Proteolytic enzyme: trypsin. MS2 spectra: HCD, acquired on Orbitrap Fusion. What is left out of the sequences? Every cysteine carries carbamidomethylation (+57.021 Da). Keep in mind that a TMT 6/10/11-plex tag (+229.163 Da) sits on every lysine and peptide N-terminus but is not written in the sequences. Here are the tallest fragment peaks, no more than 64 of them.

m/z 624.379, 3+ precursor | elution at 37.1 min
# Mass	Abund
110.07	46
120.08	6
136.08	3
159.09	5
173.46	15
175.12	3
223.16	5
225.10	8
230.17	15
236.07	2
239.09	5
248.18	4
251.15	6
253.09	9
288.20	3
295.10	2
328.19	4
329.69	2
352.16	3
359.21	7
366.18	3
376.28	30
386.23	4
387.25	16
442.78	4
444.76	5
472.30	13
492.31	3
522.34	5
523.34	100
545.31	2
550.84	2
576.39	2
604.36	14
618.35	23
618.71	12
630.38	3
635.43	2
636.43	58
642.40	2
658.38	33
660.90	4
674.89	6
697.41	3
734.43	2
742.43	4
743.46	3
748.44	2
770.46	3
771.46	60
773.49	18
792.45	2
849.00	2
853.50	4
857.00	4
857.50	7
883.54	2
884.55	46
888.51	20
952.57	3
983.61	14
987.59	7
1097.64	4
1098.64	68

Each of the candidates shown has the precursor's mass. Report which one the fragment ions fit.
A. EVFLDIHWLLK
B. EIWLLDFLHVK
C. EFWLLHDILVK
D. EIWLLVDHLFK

D (EIWLLVDHLFK). b and y ions matched to peaks: 3 for A, 9 for B, 3 for C and 19 for D.

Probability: 0.99
Identified fragments:
mz,ion
376.28,y1 +K
523.34,y2 +F
636.43,y3 +L
773.49,y4 +H
387.25,y4^2
888.51,y5 +D
444.76,y5^2
987.59,y6 +V
550.84,y7^2 +L
359.21,b1 +E
472.30,b2 +I
658.38,b3 +W
771.46,b4 +L
884.55,b5 +L
983.61,b6 +V
1098.64,b7 +D
618.35,b8^2 +H
674.89,b9^2 +L
748.44,b10^2 +F
630.38,a3
743.46,a4
223.16,internal HL-CO
225.10,internal DH-CO
251.15,internal HL
253.09,internal DH
328.19,internal LVD
352.16,internal VDH
366.18,internal DHL
110.07,immonium H
120.08,immonium F
159.09,immonium W
230.17,intact tag